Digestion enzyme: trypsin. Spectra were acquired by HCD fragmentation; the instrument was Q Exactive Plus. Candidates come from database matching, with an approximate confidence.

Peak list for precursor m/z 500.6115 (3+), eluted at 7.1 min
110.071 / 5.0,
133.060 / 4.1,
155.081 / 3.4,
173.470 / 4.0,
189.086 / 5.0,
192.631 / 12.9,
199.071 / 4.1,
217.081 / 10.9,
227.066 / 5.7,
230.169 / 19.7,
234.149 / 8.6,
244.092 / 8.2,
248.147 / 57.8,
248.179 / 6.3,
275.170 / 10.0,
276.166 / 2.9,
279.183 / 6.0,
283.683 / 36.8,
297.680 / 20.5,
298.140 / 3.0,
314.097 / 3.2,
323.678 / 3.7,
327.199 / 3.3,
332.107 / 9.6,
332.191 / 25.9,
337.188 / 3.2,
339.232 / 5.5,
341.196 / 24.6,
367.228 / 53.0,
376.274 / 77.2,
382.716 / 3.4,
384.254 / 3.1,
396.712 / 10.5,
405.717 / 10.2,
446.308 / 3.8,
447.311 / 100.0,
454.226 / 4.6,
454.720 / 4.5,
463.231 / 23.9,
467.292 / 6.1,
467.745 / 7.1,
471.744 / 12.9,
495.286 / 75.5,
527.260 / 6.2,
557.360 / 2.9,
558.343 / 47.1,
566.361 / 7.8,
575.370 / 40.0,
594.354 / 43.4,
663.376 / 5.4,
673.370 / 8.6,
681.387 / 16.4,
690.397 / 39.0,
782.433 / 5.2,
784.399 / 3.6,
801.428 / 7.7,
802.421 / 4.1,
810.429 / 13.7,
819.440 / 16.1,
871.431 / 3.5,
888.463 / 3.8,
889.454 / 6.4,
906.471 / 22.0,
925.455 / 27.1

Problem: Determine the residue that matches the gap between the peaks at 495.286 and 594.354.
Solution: It works out to 99.068, which fits valine (V) (residue mass 99.068).

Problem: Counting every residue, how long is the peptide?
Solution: Its length is 9 residues.

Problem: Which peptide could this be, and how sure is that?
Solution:
* [TMT6plex]-HQVSEDQAK[TMT6plex] | 99%

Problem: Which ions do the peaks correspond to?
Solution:
- 110.071: Imm-H
- 189.086: int SE-CO
- 199.071: int SE-H2O
- 217.081: int SE
- 230.169: cleaved tag
- 244.092: int DQ
- 248.147: b(2)^2
- 297.680: b(3)^2
- 314.097: int SED-H2O
- 332.107: int SED
- 332.191: b(4)-H2O^2
- 337.188: y(4)-NH3^2
- 339.232: a(1)
- 341.196: b(4)^2
- 367.228: b(1)
- 376.274: y(1)
- 396.712: b(5)-H2O^2
- 405.717: b(5)^2
- 447.311: y(2)
- 454.226: b(6)-H2O^2
- 454.720: b(6)-NH3^2
- 463.231: b(6)^2
- 467.292: a(2)
- 495.286: b(2)
- 527.260: b(7)^2
- 557.360: y(3)-H2O
- 558.343: y(3)-NH3
- 566.361: a(3)
- 575.370: y(3)
- 594.354: b(3)
- 663.376: b(4)-H2O
- 673.370: y(4)-NH3
- 681.387: b(4)
- 690.397: y(4)
- 782.433: a(5)
- 801.428: y(5)-H2O
- 810.429: b(5)
- 819.440: y(5)
- 888.463: y(6)-H2O
- 906.471: y(6)
- 925.455: b(6)

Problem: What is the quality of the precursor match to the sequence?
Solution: Error -1.3 ppm vs. calculated m/z 500.6121.

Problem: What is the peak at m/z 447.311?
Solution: mz=447.311; ion=y(2); description=the last 2 residues (AK), charge 1+

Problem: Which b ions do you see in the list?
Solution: b1, b2, b3, b4, b5, b6 and b7.

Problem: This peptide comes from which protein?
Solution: Aconitate hydratase, mitochondrial (CTHT_0062780, G0SE79, Chaetomium thermophilum), residues 786 to 794.